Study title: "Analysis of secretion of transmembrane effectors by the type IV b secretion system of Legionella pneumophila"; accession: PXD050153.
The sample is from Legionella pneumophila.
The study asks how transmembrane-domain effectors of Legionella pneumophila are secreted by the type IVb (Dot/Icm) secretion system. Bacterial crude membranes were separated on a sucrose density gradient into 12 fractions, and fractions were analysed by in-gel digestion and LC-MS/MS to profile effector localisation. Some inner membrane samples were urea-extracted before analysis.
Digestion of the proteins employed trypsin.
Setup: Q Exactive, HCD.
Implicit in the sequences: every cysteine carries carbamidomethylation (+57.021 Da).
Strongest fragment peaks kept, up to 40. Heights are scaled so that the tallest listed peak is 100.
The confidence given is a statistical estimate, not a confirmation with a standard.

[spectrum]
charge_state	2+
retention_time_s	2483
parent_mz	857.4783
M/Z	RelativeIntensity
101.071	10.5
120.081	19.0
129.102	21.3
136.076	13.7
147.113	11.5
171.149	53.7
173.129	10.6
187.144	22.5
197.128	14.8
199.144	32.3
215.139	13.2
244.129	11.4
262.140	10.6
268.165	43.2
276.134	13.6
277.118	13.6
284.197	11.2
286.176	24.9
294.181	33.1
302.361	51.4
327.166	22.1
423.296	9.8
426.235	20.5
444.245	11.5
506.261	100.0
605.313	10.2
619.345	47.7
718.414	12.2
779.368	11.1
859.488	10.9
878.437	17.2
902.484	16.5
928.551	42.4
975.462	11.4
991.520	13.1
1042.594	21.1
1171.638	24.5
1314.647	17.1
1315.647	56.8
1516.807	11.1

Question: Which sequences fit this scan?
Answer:
1. VVSGTVENPIVLPDFK (prob. 0.99)

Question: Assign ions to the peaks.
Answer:
- 120.081: imm. F
- 129.102: y(1)-H2O
- 147.113: y(1)
- 171.149: a(2)
- 199.144: b(2)
- 244.129: int(VSG)
- 268.165: b(3)-H2O
- 286.176: b(3)
- 294.181: y(2)
- 423.296: int(PIVL)
- 426.235: b(5)-H2O
- 444.245: b(5)
- 506.261: y(4)
- 619.345: y(5)
- 718.414: y(6)
- 928.551: y(8)
- 1042.594: y(9)
- 1171.638: y(10)

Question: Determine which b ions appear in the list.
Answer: b2, b3 and b5.